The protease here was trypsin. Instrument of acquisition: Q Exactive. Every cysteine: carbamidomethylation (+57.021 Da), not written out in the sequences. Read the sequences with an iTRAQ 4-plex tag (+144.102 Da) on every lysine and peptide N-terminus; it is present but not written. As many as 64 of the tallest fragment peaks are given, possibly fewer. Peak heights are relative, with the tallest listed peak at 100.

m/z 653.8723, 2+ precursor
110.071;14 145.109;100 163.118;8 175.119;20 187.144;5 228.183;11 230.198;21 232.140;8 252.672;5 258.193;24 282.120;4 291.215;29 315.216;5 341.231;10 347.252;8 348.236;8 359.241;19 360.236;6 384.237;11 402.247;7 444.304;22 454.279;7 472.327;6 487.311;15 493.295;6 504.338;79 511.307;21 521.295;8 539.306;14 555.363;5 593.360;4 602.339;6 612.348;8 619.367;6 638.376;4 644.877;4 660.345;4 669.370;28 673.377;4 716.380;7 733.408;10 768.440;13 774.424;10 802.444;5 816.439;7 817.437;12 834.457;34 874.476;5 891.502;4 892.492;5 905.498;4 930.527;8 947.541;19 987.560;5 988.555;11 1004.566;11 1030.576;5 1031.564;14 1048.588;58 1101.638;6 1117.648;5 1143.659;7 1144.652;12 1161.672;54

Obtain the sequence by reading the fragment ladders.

The precursor, m/z 653.8723 with charge state 2+, has neutral mass 1305.730 Da.

y-ion ladder, read starting at the C-terminus, from H2O plus a proton (19.018):
y1 291.215: +272.197 = K(+144.10)
y2 454.279: +163.064 = Y
y4 612.348: +158.069 = possibly A + S, or G + T (order not shown)
y5 669.370: +57.022 = G
y6 768.440: +99.070 = V
y7 905.498: +137.058 = H
Remaining mass between the last y ion and MH+: 401.24 = possibly R + T, after taking off the terminal +144.10 (order not shown)

In the b series, reading runs from the N-terminus and begins at a proton (1.007):
b1 258.193: +257.186 = L/I with the terminal +144.10
b2 315.216: +57.023 = G
b3 402.247: +87.031 = S
b4 539.306: +137.059 = H
b5 638.376: +99.070 = V

Reading, N- to C-terminus: LGSHVG[158.069]YK (unresolved stretches are given as masses). L stands for leucine or isoleucine, which have the same mass.

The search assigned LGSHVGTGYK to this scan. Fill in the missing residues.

Gap 158.069 -> TG (158.069)
Calculated mass 1305.728 Da; observed 1305.730 Da.

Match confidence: almost certain, 99%
Ion assignments: 145.109 intact tag, 291.215 y1, 669.370 y5, 258.193 b1, 230.198 a1, 110.071 Imm-H, 539.306 b4, 768.440 y6, 384.237 b3-H2O, 612.348 y4, 521.295 b4-H2O, 454.279 y2, 402.247 b3, 315.216 b2, 638.376 b5, 905.498 y7, 282.120 int. GSH